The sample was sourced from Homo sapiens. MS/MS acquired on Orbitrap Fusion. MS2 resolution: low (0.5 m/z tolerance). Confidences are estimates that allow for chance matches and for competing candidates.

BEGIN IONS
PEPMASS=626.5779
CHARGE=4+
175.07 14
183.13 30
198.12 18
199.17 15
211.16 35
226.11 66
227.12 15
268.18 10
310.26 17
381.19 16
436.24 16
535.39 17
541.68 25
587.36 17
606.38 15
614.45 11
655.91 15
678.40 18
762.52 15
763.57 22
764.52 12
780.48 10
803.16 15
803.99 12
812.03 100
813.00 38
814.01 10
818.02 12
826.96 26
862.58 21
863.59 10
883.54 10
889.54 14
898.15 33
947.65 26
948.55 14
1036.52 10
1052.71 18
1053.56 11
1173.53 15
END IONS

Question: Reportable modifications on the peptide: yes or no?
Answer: Yes, it carries a heavy SILAC label on K22.

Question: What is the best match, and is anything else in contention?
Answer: SSPQPLVATPSQHHQQQQQQIK[Label:13C(6)15N(2)]
Match confidence: 0.99
Close rivals: n/a

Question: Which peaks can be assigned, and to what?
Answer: 812.03 (y13 2+), 898.15 (y15 2+), 947.65 (y16 2+), 541.68 (y13 3+), 862.58 (y14 2+ or b16 2+), 1052.71 (y18 2+), 587.36 (y9 2+), 1173.53 (y9), 762.52 (y6-H2O or b8-H2O), 655.91 (y10 2+), 175.07 (b2), 780.48 (y6 or b8), 1036.52 (y8), 268.18 (y2)

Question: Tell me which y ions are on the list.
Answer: y2, y8, y9, y10, y13, y15, y16 and y18.